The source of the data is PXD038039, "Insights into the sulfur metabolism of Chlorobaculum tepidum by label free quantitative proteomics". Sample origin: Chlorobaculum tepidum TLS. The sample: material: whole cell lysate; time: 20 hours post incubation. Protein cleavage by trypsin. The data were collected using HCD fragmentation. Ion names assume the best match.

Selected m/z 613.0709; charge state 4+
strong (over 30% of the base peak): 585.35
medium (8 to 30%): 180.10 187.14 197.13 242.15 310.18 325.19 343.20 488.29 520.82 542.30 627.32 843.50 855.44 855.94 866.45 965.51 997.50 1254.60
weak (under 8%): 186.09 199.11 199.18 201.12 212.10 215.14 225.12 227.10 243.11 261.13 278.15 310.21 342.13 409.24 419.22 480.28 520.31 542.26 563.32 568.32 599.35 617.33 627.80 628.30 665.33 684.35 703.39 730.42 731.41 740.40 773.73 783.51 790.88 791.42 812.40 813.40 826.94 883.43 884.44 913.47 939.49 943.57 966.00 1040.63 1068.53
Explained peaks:
* 310.18 = y2 +YK
* 409.24 = y3 +V
* 480.28 = y4 +A
* 627.32 = y5 +M(ox)
* 740.40 = y6 +I
* 855.44 = y7 +D
* 826.94 = y14^2
* 997.50 = y17^2 +PED
* 665.33 = y17^3
* 242.15 = b2 +IQ
* 343.20 = b3 +T
* 563.32 = y5-CH4SO
* 791.42 = y7-CH4SO
* 225.12 = b2-NH3
* 325.19 = b3-H2O
* 342.13 = int. PED
Match: IQTLPEDKRAEIEADIM(ox)AVYK, 99%
Formula: C107H177N27O36S | Theoretical neutral mass: 2448.2570 Da | Mass error: -1.0 ppm | Intensity explained: 23% | Bonds covered: 10 of 20 | From protein: Isocitrate dehydrogenase [NADP] (icd, Q8KFH5) | Location: 305-325 | Taxon: Chlorobaculum tepidum | Order not fixed by the main ion series: I1-Q2, P5-D7, K8-A14, Y20-K21
Probable second peptide in the scan: ANPVLLEPIMK, charge 2, m/z 612.86; its peaks: b2 186.09, y2 278.15, y4 488.29, y5 617.33, y6 730.42, y7 843.50